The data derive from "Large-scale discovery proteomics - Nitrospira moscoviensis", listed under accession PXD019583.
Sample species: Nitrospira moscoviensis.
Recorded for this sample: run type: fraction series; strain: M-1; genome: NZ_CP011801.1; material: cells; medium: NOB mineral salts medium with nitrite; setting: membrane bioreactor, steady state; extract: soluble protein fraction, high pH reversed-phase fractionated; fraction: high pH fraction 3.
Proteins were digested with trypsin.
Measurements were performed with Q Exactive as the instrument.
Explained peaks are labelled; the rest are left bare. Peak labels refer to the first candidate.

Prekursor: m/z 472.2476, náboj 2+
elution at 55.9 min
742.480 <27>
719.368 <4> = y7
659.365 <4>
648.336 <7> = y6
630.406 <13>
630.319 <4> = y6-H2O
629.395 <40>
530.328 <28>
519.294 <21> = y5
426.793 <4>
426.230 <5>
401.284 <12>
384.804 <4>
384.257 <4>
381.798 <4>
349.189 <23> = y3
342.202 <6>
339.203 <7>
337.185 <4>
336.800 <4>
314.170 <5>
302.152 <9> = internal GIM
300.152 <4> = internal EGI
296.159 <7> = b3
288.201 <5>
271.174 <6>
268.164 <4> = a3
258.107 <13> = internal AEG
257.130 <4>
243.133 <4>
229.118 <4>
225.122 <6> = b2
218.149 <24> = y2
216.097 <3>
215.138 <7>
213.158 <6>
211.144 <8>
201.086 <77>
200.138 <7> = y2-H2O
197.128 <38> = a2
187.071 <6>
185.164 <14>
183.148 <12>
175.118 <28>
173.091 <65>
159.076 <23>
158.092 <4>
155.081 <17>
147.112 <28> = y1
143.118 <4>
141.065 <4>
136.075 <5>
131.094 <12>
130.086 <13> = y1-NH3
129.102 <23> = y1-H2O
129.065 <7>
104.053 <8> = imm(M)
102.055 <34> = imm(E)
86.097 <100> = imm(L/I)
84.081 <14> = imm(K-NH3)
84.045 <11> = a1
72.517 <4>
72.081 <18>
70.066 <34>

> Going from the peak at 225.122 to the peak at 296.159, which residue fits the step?
The distance between the peaks is 71.037, which fits the residue mass of alanine (A), 71.037.

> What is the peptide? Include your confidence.
1. (pyro)-QIAEGIMAK (confidence 0.99)
Likely co-fragmented peptide: AEIVELLR (2+), giving y1 175.118, b2 201.086, y2 288.201, b3 314.170, y3 401.284, y4 530.328, y5 629.395, y6 742.480